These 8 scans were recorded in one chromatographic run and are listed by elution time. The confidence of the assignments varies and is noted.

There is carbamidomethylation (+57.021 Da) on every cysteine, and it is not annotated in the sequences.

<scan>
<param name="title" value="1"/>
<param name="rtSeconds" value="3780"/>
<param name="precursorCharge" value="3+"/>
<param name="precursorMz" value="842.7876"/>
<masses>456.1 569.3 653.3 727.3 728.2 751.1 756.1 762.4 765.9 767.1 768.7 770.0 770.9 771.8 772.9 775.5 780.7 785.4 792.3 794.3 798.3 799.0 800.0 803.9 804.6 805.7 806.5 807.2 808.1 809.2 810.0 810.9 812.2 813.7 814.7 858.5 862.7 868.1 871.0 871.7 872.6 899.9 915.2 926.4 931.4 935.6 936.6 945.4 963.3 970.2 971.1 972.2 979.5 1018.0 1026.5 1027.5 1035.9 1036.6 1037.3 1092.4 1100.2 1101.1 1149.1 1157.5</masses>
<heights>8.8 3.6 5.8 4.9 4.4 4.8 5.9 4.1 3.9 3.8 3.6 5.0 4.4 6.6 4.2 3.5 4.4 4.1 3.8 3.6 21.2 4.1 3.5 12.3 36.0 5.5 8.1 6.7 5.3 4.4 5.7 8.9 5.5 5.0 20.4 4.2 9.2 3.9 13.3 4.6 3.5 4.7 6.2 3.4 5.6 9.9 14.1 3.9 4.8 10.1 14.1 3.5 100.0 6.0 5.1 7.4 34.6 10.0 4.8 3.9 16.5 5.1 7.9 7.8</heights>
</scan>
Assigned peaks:
- 814.7: y14²⁺
- 871.0: y15²⁺ +I
- 935.6: y16²⁺ +E
- 979.5: y17²⁺ +S
- 1035.9: y18²⁺ +I
- 1100.2: y19²⁺ +E
- 804.6: y21³⁺ +PN
- 456.1: b4
- 569.3: b5 +I
- 785.4: b7 +SE
- 970.2: y17-H2O²⁺
- 798.3: y21-H2O³⁺
Likeliest peptide: DPNEISEISNANSRQNVRKLIK with an M+1 precursor, probability 0.90
Modifications: none; Bond coverage: 7 of 21; Protein: Large ribosomal subunit protein eL19A (rpl1901, P05734)

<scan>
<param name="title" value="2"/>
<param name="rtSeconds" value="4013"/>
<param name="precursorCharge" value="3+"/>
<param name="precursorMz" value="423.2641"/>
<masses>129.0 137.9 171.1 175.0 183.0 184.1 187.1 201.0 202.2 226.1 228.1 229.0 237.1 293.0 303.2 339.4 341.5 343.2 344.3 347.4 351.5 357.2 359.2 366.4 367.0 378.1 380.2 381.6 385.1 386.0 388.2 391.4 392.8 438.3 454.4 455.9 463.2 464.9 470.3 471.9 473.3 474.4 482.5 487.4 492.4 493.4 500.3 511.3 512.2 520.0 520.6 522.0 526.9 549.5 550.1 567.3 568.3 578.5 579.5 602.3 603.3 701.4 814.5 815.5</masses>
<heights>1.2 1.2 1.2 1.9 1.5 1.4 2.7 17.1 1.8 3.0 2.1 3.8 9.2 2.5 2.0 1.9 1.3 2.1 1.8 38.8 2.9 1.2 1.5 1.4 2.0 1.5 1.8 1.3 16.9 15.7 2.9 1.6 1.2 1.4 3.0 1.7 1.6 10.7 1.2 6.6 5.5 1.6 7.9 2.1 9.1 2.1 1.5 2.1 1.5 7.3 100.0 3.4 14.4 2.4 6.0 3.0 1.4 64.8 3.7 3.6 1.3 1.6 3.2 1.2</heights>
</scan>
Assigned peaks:
- 473.3: y4
- 237.1: y4²⁺
- 602.3: y5 +E
- 814.5: y7 +LV
- 471.9: y8²⁺ +K
- 520.6: y9²⁺ +P
- 347.4: y9³⁺
- 385.1: y10³⁺ +L
- 229.0: b2 +DL
- 567.3: b5 +PKL
- 511.3: y9-H2O²⁺
- 201.0: a2
- 474.4: y4 iso1
- 568.3: b5 iso1
- 603.3: y5 iso1
- 815.5: y7 iso1
Likeliest peptide: DLPKLVEGLKR, probability 0.99
Modifications: none; Bond coverage: 7 of 10; Protein: Elongation factor 2 (eft201, O14460)

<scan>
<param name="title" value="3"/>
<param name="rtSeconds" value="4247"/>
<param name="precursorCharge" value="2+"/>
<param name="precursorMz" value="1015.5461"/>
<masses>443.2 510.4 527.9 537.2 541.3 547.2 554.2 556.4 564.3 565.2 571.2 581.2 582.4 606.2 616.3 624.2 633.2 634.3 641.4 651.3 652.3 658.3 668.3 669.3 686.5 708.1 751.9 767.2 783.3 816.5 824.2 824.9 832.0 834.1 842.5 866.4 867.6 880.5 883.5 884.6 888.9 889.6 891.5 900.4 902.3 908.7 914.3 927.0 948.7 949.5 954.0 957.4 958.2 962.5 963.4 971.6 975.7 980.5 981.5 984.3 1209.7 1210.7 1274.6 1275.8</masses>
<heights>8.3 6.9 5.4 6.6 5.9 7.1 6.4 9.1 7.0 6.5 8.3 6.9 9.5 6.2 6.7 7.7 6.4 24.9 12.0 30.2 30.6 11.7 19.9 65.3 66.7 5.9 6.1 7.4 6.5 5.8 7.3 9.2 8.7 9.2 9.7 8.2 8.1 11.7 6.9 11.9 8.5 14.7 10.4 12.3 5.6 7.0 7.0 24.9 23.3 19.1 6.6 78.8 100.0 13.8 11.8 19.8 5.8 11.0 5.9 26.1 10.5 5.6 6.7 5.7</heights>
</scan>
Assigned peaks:
- 510.4: y4
- 641.4: y5 +M
- 1274.6: y10
- 842.5: y14²⁺
- 957.4: y16²⁺ +VM
- 443.2: b4
- 883.5: b8
- 962.5: b16²⁺
- 624.2: y5-NH3
- 948.7: y16-H2O²⁺
- 581.2: b6-H2O
- 866.4: b8-NH3
- 571.2: a6
- 1275.8: y10 iso1
Likeliest peptide: DVMPGVRKVLRHMKEFS with an M+1 precursor, probability 0.99
Modifications: none; Bond coverage: 8 of 16; Protein: Glucose-6-phosphate isomerase (pgi1, P78917)

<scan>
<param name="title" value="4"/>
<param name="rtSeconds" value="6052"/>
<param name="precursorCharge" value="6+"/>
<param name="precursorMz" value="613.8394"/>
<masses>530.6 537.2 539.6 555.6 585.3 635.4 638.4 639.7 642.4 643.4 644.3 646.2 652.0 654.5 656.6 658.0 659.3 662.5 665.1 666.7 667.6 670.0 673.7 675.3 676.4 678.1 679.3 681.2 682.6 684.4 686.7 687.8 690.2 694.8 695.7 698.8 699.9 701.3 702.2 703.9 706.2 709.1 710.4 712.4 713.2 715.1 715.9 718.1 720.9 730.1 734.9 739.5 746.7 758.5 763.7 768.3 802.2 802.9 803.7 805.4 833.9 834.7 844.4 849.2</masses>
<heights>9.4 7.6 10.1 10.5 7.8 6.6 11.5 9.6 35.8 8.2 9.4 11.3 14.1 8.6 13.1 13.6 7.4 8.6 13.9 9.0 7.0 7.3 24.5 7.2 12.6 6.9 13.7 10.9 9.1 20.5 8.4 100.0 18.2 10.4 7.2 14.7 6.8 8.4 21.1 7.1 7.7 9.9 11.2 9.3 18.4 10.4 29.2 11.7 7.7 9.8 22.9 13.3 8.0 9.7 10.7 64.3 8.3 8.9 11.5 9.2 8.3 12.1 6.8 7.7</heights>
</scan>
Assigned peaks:
- 706.2: b6
Likeliest peptide: DENIHPDEVSKIVGPELAKQVAETSVKLYKIAR with an M+1 precursor, probability 0.80; or none of these, probability 0.20

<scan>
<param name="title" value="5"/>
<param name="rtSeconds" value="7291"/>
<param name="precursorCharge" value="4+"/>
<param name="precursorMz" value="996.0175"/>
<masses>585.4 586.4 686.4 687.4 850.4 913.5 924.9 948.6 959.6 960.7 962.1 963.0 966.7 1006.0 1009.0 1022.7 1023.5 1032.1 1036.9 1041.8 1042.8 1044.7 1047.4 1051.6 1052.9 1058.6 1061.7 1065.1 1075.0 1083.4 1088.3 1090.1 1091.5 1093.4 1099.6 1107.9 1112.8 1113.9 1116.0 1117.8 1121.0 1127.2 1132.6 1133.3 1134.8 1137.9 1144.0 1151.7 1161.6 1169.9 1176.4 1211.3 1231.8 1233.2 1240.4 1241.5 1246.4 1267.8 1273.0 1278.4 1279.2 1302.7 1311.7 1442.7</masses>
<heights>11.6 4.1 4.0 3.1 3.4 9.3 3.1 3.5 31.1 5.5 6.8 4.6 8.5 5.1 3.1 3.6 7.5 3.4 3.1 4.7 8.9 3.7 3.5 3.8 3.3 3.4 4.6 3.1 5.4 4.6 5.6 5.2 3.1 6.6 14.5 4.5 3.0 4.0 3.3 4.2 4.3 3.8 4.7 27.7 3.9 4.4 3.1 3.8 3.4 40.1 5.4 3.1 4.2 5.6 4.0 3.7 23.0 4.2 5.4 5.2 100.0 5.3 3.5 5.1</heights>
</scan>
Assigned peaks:
- 585.4: y5
- 686.4: y6 +T
- 913.5: y9 +GGL
- 1169.9: b23²⁺
- 966.7: y10-H2O
- 586.4: y5 iso1
Likeliest peptide: DAYVGGESGGLGKKVDWEAASFIPVSYVLAGGLTPKNVQ with an M+1 precursor, probability 0.90
Modifications: none; Bond coverage: 4 of 38; Protein: Multifunctional tryptophan biosynthesis protein (trp1, Q92370)

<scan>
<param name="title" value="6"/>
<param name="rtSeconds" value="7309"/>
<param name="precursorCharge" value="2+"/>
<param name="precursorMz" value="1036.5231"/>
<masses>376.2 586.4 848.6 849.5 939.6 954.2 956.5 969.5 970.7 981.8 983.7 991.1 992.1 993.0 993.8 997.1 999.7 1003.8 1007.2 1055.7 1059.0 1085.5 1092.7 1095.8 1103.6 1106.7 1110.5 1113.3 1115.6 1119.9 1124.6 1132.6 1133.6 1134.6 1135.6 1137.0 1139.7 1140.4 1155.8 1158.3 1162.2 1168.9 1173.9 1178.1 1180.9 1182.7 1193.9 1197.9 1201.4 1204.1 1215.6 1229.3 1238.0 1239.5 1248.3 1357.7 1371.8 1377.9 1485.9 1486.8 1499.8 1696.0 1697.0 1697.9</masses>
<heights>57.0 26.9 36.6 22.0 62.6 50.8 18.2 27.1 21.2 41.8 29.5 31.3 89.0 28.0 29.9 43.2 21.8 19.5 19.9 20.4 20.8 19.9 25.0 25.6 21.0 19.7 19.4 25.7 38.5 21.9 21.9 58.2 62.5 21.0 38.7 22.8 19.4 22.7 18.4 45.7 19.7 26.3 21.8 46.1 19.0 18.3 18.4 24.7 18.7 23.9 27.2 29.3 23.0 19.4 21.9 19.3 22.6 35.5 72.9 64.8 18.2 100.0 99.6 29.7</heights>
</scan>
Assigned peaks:
- 586.4: y5
- 939.6: y8 +PQQ
- 1499.8: y12
- 1696.0: y14 +PV
- 969.5: b8
- 1132.6: b9 +Y
- 1357.7: b11 +PQ
- 1485.9: b12 +Q
- 376.2: b3 or y3
- 848.6: y14²⁺ or b14²⁺
- 970.7: b8 iso1
- 1486.8: b12 iso1
- 1697.0: y14 iso1
Likeliest peptide: DPYPVPHYYPQQPLPLF with an M+1 precursor, probability 0.99
Modifications: none; Bond coverage: 6 of 16; Protein: General negative regulator of transcription subunit 3 (not3, O13870)

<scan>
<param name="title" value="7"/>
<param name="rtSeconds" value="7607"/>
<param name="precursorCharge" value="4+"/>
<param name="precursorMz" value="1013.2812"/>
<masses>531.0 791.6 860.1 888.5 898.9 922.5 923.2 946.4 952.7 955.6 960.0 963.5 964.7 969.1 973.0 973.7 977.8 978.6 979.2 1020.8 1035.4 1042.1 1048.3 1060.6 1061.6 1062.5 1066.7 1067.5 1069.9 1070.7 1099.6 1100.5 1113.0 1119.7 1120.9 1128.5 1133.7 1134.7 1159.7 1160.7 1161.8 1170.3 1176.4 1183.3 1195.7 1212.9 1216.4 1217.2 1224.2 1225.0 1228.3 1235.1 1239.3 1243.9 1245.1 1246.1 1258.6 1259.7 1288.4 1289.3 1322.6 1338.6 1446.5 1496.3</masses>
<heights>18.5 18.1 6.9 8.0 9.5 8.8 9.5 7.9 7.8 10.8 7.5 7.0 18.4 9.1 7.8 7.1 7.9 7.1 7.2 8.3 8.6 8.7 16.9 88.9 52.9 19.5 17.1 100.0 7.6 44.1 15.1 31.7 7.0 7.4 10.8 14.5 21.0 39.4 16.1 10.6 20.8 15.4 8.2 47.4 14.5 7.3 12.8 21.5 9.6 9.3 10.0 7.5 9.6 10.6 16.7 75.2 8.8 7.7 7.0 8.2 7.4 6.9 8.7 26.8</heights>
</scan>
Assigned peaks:
- 791.6: y6
- 963.5: y8 +GD
- 1060.6: y9 +P
- 531.0: y9²⁺
- 1159.7: y10 +V
- 1258.6: y11 +V
- 1035.4: y18²⁺
- 1099.6: y19²⁺ +E
- 1067.5: y28³⁺
- 1100.5: y29³⁺ +V
- 1183.3: y31³⁺ +M(+15.99)T
- 1446.5: b26²⁺
- 964.7: b26³⁺
- 888.5: y7-H2O
- 946.4: y8-NH3
- 1338.6: b13-H2O
- 1048.3: b19²⁺ or y27³⁺
- 1061.6: y9 iso1
- 1160.7: y10 iso1
- 1259.7: y11 iso1
Likeliest peptide: DAESTM(+15.99)TVGTYLAQRLVEIGIKN(+0.98)HFVVPGDYNLRLL, probability 0.60; or DAESTM(+15.99)TVGTYLAQ(+0.98)RLVEIGIKNHFVVPGDYNLRLL, probability 0.10; or DAESTM(+15.99)TVGTYLAQRLVEIGIKNHFVVPGDYN(+0.98)LRLL, probability 0.05; or none of these, probability 0.25
Too few site-determining ions to place the modification firmly.

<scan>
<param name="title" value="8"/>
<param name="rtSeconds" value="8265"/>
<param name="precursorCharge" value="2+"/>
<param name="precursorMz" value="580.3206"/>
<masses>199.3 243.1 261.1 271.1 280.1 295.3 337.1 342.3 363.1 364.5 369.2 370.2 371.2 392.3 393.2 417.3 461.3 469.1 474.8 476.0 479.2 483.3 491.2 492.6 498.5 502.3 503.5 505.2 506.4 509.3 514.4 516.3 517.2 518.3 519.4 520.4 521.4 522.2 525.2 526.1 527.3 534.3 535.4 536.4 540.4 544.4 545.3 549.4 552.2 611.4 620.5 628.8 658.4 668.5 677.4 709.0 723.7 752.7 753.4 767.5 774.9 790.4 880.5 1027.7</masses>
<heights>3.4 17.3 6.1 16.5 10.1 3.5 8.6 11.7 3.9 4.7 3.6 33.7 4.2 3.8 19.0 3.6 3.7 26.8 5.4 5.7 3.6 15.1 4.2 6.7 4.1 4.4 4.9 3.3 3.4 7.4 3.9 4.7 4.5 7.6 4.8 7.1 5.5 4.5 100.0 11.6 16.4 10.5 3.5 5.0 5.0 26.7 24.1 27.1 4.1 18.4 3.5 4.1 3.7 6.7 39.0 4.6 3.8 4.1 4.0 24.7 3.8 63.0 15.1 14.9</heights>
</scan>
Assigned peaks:
- 280.1: y2 +FN
- 393.2: y3 +L
- 549.4: y5 +GV
- 677.4: y7 +GA
- 790.4: y8 +I
- 271.1: b2 +(+42.01)-DL
- 370.2: b3 +V
- 483.3: b4 +I
- 540.4: b5 +G
- 611.4: b6 +A
- 668.5: b7 +G
- 767.5: b8 +V
- 880.5: b9 +L
- 1027.7: b10 +F
- 243.1: a2
- 342.3: a3
- 371.2: b3 iso1
Likeliest peptide: (+42.01)-DLVIGAGVLFN, probability 0.85; or none of these, probability 0.15
Modifications: acetylation on the N-terminus; Bond coverage: 9 of 10; Protein: Probable pyruvate decarboxylase Pdc101 (pdc101, Q92345)

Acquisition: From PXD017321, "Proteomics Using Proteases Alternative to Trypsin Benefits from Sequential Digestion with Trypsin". The origin of the sample is Schizosaccharomyces pombe OY26. MS instrument: LTQ Orbitrap Elite | fragmentation: CID. Low-resolution MS/MS; allow 0.5 m/z on fragment masses.